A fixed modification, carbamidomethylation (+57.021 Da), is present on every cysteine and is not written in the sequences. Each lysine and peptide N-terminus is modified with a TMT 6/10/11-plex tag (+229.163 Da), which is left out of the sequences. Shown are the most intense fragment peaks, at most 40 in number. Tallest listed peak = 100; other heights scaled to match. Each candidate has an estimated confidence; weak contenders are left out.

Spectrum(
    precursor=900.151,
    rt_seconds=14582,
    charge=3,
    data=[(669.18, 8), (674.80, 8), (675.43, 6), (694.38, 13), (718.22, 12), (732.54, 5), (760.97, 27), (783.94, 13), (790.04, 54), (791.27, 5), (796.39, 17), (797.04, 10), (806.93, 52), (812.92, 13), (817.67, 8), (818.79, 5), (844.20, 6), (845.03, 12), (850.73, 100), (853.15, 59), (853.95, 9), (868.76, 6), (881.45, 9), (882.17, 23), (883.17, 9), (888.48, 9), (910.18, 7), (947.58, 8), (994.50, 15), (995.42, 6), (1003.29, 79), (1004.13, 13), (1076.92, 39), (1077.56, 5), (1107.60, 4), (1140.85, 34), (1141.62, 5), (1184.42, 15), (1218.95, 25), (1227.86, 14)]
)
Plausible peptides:
1. ADLYLEGKDQLGGWFQSSLL, probability 99%
Theoretical neutral mass: 2697.4420 Da | Matched intensity: 43% | Backbone bonds with an ion: 11 of 19 | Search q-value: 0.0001 | Protein: Isoleucine--tRNA ligase, mitochondrial (Iars2, A0A0G2K261) | Protein positions: 618-637 | Precursor neutral mass: 2697.431 Da | Specificity: one end was not made by the enzyme | Order not shown by the fragments: A1-L5, E6-D9
Interpreted peaks: 694.38 is y6; 994.50 is y9; 1107.60 is y10; 947.58 is y15²⁺; 732.54 is b9²⁺; 796.39 is b10²⁺; 853.15 is b11²⁺; 881.45 is b12²⁺; 910.18 is b13²⁺; 1003.29 is b14²⁺; 1076.92 is b15²⁺; 1140.85 is b16²⁺; 1184.42 is b17²⁺; 1227.86 is b18²⁺; 844.20 is b11-H2O²⁺; 995.42 is y9+i

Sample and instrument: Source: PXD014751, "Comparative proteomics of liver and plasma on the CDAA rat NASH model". The sample originates from Rattus norvegicus. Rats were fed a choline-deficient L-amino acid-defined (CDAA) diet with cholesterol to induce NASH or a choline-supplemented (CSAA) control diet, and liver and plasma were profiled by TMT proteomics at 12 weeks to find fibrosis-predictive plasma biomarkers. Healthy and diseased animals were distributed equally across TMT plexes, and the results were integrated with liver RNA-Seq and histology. Sample conditions: strain: Han Wistar (RjHan:WI); time: 12 weeks on diet; diet: CDAA and CSAA animals mixed in one TMT plex. Digestion enzyme: trypsin. The fragmentation method was CID, and the measurements were made on Orbitrap Fusion Lumos. MS2 resolution: low (0.5 m/z tolerance).